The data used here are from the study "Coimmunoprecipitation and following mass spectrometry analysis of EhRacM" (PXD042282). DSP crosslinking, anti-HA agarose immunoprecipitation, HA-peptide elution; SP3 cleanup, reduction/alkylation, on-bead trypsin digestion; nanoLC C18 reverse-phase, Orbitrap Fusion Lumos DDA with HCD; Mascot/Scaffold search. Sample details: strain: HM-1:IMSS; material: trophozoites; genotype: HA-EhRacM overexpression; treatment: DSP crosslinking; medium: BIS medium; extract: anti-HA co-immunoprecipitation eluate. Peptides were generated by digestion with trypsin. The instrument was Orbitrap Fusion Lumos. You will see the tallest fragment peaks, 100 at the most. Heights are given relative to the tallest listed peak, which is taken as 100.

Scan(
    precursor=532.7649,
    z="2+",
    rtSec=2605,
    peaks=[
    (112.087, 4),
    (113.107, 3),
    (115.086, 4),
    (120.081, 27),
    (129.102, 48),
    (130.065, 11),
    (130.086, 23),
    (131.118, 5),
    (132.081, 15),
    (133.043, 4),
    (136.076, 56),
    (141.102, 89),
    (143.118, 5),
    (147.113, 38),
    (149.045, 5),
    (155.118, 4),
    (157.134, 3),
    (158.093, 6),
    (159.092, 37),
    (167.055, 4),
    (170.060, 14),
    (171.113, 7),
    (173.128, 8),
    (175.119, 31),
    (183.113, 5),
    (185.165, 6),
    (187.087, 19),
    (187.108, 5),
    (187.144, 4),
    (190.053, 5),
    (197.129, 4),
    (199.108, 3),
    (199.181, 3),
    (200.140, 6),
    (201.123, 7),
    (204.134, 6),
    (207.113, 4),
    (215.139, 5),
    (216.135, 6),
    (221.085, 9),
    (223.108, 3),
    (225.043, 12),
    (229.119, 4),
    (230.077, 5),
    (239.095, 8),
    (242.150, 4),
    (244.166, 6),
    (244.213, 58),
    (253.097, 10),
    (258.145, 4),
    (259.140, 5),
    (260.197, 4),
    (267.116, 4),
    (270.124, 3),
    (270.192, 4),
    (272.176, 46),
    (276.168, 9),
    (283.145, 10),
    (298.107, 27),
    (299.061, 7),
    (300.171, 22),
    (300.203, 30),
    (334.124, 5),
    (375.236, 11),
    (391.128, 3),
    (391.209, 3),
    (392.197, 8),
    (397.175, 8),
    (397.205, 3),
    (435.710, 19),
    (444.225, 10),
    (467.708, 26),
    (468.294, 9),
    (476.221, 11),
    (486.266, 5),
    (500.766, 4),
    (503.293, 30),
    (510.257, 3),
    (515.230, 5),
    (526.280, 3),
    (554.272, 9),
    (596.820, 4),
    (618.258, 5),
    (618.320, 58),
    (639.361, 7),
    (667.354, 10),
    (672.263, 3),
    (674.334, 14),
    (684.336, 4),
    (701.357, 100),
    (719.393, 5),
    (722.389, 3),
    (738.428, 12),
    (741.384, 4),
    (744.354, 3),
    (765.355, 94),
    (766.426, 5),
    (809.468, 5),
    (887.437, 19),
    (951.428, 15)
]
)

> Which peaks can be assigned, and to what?
y1 at 175.119; y2 at 276.168; y3 at 375.236; y4 at 503.293; y5 at 618.320; y6 at 765.355; y7 at 951.428; y7^2 at 476.221; b2 at 300.171; y1-NH3 at 158.093; y2-NH3 at 259.140; y4-NH3 at 486.266; y6-CH4SO at 701.357; y7-CH4SO at 887.437; y7-CH4SO^2 at 444.225; y7-NH3^2 at 467.708; a2 at 272.176; precursor-CH4SO^2 at 500.766; int. M(ox)DQ at 391.128; Imm-R-NH3 at 112.087; Imm-W at 159.092

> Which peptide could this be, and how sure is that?
1) LWM(ox)DQVTR	firm, 99%

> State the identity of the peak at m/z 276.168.
mz=276.168; ion=y2; description=the last 2 residues (TR), charge 1+